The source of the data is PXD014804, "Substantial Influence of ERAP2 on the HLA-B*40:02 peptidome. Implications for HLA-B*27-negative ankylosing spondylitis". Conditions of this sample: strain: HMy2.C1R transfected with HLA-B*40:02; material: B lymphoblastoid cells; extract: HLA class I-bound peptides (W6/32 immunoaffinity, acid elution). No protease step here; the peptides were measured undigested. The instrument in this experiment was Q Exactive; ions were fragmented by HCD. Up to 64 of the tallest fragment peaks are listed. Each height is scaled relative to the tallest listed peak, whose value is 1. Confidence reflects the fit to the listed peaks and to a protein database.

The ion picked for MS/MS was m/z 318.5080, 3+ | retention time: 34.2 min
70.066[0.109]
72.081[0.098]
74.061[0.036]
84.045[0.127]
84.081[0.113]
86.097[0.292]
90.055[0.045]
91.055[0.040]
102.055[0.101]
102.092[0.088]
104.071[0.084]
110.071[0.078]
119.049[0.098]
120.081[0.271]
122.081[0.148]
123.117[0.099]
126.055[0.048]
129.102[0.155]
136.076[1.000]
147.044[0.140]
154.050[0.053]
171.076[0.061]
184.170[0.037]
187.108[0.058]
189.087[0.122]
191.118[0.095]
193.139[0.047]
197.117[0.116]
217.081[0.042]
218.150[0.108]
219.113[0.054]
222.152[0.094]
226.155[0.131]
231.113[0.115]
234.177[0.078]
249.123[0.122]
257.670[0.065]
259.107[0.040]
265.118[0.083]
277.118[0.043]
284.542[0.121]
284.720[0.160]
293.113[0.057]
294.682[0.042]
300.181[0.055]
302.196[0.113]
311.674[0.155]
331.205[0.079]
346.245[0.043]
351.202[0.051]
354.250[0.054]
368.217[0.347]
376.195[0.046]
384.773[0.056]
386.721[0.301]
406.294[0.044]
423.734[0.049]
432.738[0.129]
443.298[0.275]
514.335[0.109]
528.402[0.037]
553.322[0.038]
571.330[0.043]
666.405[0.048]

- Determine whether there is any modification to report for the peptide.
  No reportable modification.

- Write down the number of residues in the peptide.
  A total of 8 residues.

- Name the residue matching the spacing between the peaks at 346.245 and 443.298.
  Gap: 97.053 | Match: proline (P) | Residue mass: 97.053

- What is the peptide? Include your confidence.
  YEFAPKKA, 0.99

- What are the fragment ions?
  136.076 = Imm-Y, 386.721 = y7-H2O²⁺, 443.298 = y4, 120.081 = Imm-F, 432.738 = b7²⁺, 84.045 = Imm-E-H2O, 84.081 = Imm-K-NH3, 514.335 = y5, 70.066 = Imm-P, 218.150 = y2, 102.055 = Imm-E, 222.152 = y4²⁺, 265.118 = a2, 331.205 = y6²⁺, 257.670 = y5²⁺, 293.113 = b2, 354.250 = internal-PKK, 423.734 = b7-H2O²⁺, 90.055 = y1, 346.245 = y3